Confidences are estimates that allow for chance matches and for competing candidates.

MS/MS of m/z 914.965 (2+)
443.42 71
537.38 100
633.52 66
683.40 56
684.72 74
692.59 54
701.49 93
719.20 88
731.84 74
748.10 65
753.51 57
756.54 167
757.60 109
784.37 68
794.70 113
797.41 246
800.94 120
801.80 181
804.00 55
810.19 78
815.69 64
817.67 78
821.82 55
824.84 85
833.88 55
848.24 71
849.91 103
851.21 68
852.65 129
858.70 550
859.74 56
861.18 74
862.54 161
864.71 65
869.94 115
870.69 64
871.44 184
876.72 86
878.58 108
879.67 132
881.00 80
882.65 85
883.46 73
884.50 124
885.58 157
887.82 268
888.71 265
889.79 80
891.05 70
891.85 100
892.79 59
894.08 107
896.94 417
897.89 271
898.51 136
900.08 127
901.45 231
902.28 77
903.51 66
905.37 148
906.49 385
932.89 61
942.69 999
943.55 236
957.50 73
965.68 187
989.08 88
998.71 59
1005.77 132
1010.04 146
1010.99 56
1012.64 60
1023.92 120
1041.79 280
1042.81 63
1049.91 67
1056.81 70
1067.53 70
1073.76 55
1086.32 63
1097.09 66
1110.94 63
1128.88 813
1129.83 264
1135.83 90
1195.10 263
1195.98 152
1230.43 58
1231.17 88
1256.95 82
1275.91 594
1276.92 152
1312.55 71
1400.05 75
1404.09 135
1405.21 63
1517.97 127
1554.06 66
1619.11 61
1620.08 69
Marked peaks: 756.54 -> y6, 885.58 -> y7, 942.69 -> y8, 1041.79 -> y9, 1128.88 -> y10, 1275.91 -> y11, 1404.09 -> y12, 1517.97 -> y13, 1619.11 -> y14, 810.19 -> y14²⁺, 858.70 -> y15²⁺, 701.49 -> b6, 887.82 -> b8, 1073.76 -> b10, 1400.05 -> b12, 537.38 -> b5-NH3, 684.72 -> b6-NH3, 870.69 -> b8-NH3, 1056.81 -> b10-NH3, 943.55 -> y8 13C, 1042.81 -> y9 13C, 1129.83 -> y10 13C, 1276.92 -> y11 13C, 1405.21 -> y12 13C, 1620.08 -> y14 13C
Proposed peptide: LPTNQFSVGEYYLAAR 99%
Molecular formula: C84H125N21O25; Explained intensity: 41%; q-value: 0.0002; Protein: Endoplasmic reticulum vesicle transporter C-terminal domain-containing protein (SELMODRAFT_236933, D8TCE5); Species: Selaginella moellendorffii; Precursor neutral mass: 1827.915 Da; Residues the ladder does not order: L13-R16

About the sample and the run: Sample: Selaginella moellendorffii. The sample: run type: fraction series; material: green tissue; extract: native protein extract, size exclusion chromatography; fraction: SEC fraction 03. The protease here was trypsin. Data acquired on Orbitrap Fusion Lumos. The fragment scans are low resolution (about ±0.5 m/z).